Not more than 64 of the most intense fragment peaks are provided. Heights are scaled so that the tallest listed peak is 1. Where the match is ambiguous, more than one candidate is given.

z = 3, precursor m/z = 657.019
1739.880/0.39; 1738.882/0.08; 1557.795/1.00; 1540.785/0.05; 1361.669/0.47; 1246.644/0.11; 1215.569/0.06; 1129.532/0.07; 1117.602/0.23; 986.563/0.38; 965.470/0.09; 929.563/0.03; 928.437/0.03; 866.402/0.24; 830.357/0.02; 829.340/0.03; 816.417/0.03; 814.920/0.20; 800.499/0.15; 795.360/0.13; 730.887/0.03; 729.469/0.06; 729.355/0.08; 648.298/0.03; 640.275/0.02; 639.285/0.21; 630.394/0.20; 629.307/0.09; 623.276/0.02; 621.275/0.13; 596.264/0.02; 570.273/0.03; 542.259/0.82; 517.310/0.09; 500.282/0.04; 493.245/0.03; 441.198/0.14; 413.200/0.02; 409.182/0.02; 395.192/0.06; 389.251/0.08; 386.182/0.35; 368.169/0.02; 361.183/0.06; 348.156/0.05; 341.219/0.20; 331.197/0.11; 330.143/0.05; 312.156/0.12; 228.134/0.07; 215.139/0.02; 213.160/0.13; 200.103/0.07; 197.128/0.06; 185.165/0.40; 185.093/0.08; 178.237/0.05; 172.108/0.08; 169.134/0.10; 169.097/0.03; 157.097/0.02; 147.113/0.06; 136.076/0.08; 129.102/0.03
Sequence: LVQAPVDEMGEAVIQNKK
Probability: 99%
Elemental formula: C85H145N23O28S; Calculated monoisotopic mass: 1968.0350 Da; Cleavages seen: 13 of 17; Observed mass: 1968.035 Da; Order not fixed by the main ion series: L1-V2, P5-V6, G10-E11, N16-K17
Fragment matches:
1739.880/0.39 "unknown"; 1738.882/0.08 "y16-H2O"; 1557.795/1.00 "y14"; 1540.785/0.05 "unknown"; 1361.669/0.47 "y12"; 1246.644/0.11 "y11"; 1215.569/0.06 "unknown"; 1129.532/0.07 "unknown"; 1117.602/0.23 "y10"; 986.563/0.38 "y9"; 965.470/0.09 "b9-H2O"; 929.563/0.03 "unknown"; 928.437/0.03 "unknown"; 866.402/0.24 "unknown"; 830.357/0.02 "unknown"; 829.340/0.03 "unknown"; 816.417/0.03 "unknown"; 814.920/0.20 "y15++"; 800.499/0.15 "y7"; 795.360/0.13 "unknown"; 730.887/0.03 "unknown"; 729.469/0.06 "y6"; 729.355/0.08 "unknown"; 648.298/0.03 "unknown"; 640.275/0.02 "unknown"; 639.285/0.21 "unknown"; 630.394/0.20 "y5"; 629.307/0.09 "unknown"; 623.276/0.02 "unknown"; 621.275/0.13 "unknown"; 596.264/0.02 "unknown"; 570.273/0.03 "unknown"; 542.259/0.82 "unknown"; 517.310/0.09 "y4"; 500.282/0.04 "y4-NH3"; 493.245/0.03 "unknown"; 441.198/0.14 "int. PVDE"; 413.200/0.02 "unknown"; 409.182/0.02 "unknown"; 395.192/0.06 "unknown"; 389.251/0.08 "y3"; 386.182/0.35 "unknown"; 368.169/0.02 "unknown"; 361.183/0.06 "unknown"; 348.156/0.05 "unknown"; 341.219/0.20 "b3"; 331.197/0.11 "unknown"; 330.143/0.05 "unknown"; 312.156/0.12 "int. PVD"; 228.134/0.07 "int. VQ"; 215.139/0.02 "unknown"; 213.160/0.13 "b2"; 200.103/0.07 "int. QA"; 197.128/0.06 "int. PV"; 185.165/0.40 "a2"; 185.093/0.08 "unknown"; 178.237/0.05 "unknown"; 172.108/0.08 "int. QA-CO"; 169.134/0.10 "int. PV-CO"; 169.097/0.03 "int. AP"; 157.097/0.02 "unknown"; 147.113/0.06 "y1"; 136.076/0.08 "unknown"; 129.102/0.03 "y1-H2O"

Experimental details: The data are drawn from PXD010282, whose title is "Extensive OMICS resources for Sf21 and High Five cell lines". Organisms in this study: Spodoptera frugiperda and Trichoplusia ni. Protein cleavage by trypsin. Processing: isotope clusters collapsed and converted to charge 1; other peaks left as measured.